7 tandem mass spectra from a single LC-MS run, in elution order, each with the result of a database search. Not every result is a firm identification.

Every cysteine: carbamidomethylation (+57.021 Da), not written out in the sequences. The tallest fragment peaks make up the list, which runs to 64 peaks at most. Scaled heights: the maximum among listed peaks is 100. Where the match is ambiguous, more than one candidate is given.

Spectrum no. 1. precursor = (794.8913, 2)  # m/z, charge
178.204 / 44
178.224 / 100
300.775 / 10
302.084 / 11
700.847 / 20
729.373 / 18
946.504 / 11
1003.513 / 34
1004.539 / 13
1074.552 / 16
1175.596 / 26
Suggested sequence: MGPGATAGGAEK[GG]SNVK, probability 80%; or MGPGATAGGAEKSNVK[GG], probability 10%
From protein: Ras-related protein Rab-1A (RAB1A, P62820)
Position in protein: 176-191
Labelled peaks (best match):
946.504 → y8
1003.513 → y9
1074.552 → y10
1175.596 → y11
700.847 → y14(2+)
729.373 → y15(2+)

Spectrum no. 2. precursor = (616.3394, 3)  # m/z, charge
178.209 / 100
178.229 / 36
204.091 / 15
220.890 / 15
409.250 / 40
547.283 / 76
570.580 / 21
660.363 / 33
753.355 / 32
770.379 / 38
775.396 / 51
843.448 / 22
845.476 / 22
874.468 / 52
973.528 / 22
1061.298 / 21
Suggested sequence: K[GG]TKPYIQVDIGGGQTK, probability 55%; or KTK[GG]PYIQVDIGGGQTK, probability 30%
From protein: Endoplasmic reticulum chaperone BiP (HSPA5, P11021)
Position in protein: 123-138
Labelled peaks (best match):
547.283 → y6
660.363 → y7
775.396 → y8
874.468 → y9
845.476 → b6
973.528 → b7

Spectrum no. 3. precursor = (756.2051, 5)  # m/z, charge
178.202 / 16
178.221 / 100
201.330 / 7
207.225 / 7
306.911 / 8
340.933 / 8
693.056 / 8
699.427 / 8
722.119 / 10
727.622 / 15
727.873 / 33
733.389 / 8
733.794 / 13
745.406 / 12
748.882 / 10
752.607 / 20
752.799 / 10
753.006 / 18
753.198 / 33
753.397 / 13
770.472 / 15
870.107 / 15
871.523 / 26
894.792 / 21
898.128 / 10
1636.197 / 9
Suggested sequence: KSDLDTSKPLSEKPITHKVEEEDGK[GG]TATQPLLK, probability 25%; or KSDLDTSKPLSEKPITHK[GG]VEEEDGKTATQPLLK, probability 10%; or K[GG]SDLDTSKPLSEKPITHKVEEEDGKTATQPLLK, probability 10%; or KSDLDTSKPLSEK[GG]PITHKVEEEDGKTATQPLLK, probability 10%; or something else, probability 45%
Labelled peaks (best match):
699.427 → y6
770.472 → y7
871.523 → y8
898.128 → y23(3+)
745.406 → b20(3+)
752.607 → p-H2O(5+)
752.799 → p-NH3(5+)
753.006 → p-NH3(5+) 13C

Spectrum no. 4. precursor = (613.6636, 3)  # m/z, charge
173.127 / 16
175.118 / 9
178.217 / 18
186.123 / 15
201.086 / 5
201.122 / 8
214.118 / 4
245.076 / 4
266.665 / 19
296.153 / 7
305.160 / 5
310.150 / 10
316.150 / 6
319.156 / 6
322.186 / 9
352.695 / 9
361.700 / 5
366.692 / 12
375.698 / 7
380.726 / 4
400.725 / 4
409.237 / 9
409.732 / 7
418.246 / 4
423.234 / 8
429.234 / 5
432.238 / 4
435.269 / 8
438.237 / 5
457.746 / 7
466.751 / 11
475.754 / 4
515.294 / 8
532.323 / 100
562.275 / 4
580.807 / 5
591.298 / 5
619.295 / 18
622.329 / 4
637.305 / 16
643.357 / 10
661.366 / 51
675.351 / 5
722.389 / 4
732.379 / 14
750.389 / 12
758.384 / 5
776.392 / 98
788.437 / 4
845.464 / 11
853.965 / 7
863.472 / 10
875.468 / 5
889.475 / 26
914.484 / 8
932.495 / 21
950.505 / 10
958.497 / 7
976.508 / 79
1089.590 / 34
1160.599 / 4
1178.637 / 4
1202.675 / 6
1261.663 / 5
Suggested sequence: EK[GG]QHLLSIDEPLFR, probability 99%
Theoretical neutral mass: 1837.9686 Da
Error: +0.2 ppm
From protein: E3 ubiquitin-protein ligase RNF213 (RNF213, Q63HN8)
Position in protein: 746-759
Residues whose order the peaks leave open: E1-H4
Labelled peaks:
175.118 → y1
322.186 → y2
435.269 → y3
532.323 → y4
266.665 → y4(2+)
661.366 → y5
776.392 → y6
889.475 → y7
976.508 → y8
1089.590 → y9
1202.675 → y10
637.305 → b4
319.156 → b4(2+)
750.389 → b5
375.698 → b5(2+)
863.472 → b6
432.238 → b6(2+)
950.505 → b7
475.754 → b7(2+)
305.160 → y2-NH3
418.246 → y3-NH3
515.294 → y4-NH3
643.357 → y5-H2O
758.384 → y6-H2O
958.497 → y8-H2O
619.295 → b4-H2O
310.150 → b4-H2O(2+)
732.379 → b5-H2O
366.692 → b5-H2O(2+)
845.464 → b6-H2O
423.234 → b6-H2O(2+)
932.495 → b7-H2O
466.751 → b7-H2O(2+)
1160.599 → b9-H2O
580.807 → b9-H2O(2+)
722.389 → a5
173.127 → int. LS-CO
201.122 → int. LS
245.076 → int. DE
316.150 → int. SID
429.234 → int. LSID

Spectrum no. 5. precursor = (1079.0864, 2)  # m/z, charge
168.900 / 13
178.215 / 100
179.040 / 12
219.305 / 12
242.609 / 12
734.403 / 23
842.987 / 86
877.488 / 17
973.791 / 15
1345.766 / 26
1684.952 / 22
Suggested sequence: AWAGSPK[GG]GTIQVITQGTSLK, probability 60%; or something else, probability 40%
Labelled peaks:
734.403 → y7
1345.766 → y13
1684.952 → y15
842.987 → y15(2+)
877.488 → y16-H2O(2+)

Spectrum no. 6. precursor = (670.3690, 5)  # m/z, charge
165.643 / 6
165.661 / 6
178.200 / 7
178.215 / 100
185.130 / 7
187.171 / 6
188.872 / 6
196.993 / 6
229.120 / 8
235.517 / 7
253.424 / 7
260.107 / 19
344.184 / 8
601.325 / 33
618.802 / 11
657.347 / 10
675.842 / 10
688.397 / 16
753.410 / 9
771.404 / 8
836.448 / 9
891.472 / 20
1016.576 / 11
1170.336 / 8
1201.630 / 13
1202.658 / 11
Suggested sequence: MQIFVK[GG]TLTGKTITLEVEPSDTIENVKAK, probability 30%; or MQIFVKTLTGK[GG]TITLEVEPSDTIENVKAK, probability 30%; or something else, probability 40%
Labelled peaks (best match):
688.397 → y6
1201.630 → y11
601.325 → y11(2+)
836.448 → y15(2+)
260.107 → b2
771.404 → y14-NH3(2+)
344.184 → int. TLE

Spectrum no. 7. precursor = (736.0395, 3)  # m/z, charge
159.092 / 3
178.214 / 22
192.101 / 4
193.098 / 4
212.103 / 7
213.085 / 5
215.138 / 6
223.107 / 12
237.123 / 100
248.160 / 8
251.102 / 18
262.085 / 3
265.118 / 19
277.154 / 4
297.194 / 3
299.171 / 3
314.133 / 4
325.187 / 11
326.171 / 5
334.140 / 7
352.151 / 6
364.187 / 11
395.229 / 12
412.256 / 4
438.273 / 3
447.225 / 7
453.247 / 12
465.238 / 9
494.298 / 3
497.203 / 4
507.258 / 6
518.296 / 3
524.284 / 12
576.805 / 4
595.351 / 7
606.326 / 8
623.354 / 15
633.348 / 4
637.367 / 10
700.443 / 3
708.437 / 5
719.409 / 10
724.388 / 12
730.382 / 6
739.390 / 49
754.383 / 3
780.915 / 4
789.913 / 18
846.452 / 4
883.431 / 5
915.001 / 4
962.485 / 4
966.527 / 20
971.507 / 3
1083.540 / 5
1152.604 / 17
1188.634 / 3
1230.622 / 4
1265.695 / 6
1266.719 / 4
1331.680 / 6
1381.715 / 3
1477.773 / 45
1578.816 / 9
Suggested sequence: TYSYLTPDLWK[GG]ETVFTK, probability 99%
Theoretical neutral mass: 2205.0994 Da
Error: -1.2 ppm
From protein: Small ribosomal subunit protein uS5 (RPS2, P15880)
Position in protein: 247-263
Residues whose order the peaks leave open: T1-Y2, P7-D8, T16-K17
Labelled peaks:
248.160 → y2
395.229 → y3
494.298 → y4
595.351 → y5
724.388 → y6
966.527 → y7
1152.604 → y8
576.805 → y8(2+)
1265.695 → y9
633.348 → y9(2+)
1477.773 → y11
739.390 → y11(2+)
1578.816 → y12
789.913 → y12(2+)
846.452 → y13(2+)
971.507 → y15(2+)
265.118 → b2
352.151 → b3
730.382 → y11-H2O(2+)
780.915 → y12-H2O(2+)
334.140 → b3-H2O
497.203 → b4-H2O
237.123 → a2
213.085 → int. PD
215.138 → int. LT
223.107 → int. YS-CO
251.102 → int. YS
277.154 → int. YL
314.133 → int. TPD
326.171 → int. PDL
364.187 → int. SYL
465.238 → int. SYLT
883.431 → int. PDLWK[GG]E
159.092 → imm W

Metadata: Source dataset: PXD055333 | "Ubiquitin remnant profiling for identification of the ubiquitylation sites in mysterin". The sample material stems from Homo sapiens. Sample details: strain: HEK293T; material: cells; genotype: mysterin ATPase mutant (K2426A/K2775A) overexpression; extract: K-ε-GG ubiquitin remnant peptide enrichment. Digestion protease: trypsin. How were the spectra acquired? On Orbitrap Fusion Lumos, using HCD.